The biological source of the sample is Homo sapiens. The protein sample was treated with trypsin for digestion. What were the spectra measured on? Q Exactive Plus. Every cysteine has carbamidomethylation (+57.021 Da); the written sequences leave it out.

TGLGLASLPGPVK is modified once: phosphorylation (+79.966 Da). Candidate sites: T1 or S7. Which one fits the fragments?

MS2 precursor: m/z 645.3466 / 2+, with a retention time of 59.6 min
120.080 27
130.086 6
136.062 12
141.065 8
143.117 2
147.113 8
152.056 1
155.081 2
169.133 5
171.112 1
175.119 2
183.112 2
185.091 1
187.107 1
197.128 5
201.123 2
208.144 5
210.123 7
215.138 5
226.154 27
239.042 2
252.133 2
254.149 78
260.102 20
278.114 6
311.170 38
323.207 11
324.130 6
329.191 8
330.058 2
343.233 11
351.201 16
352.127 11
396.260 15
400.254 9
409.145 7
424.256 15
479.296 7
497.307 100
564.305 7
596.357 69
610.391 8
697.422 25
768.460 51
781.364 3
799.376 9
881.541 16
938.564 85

It sits on T1: T(+79.97)GLGLASLPGPVK. What is seen for y7 at 697.422, y8 at 768.460 and y10 at 938.564 fits T1 and does not fit S7.

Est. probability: 99%
Assigned peaks: 130.086 [y1-NH3] | 141.065 [b2-H3PO4] | 143.117 [internal GL-CO] | 147.113 [y1] | 155.081 [internal PG] | 169.133 [internal PV-CO] | 171.112 [internal GL] | 183.112 [internal SL-H2O] | 197.128 [internal PV] | 201.123 [internal SL] | 239.042 [b2] | 252.133 [internal PGP] | 254.149 [b3-H3PO4] | 311.170 [b4-H3PO4] | 324.130 [a3] | 343.233 [y3] | 351.201 [internal PGPV] | 352.127 [b3] | 400.254 [y4] | 409.145 [b4] | 424.256 [b5-H3PO4] | 497.307 [y5] | 596.357 [p-H3PO4 2+] | 610.391 [y6] | 697.422 [y7] | 768.460 [y8] | 881.541 [y9] | 938.564 [y10]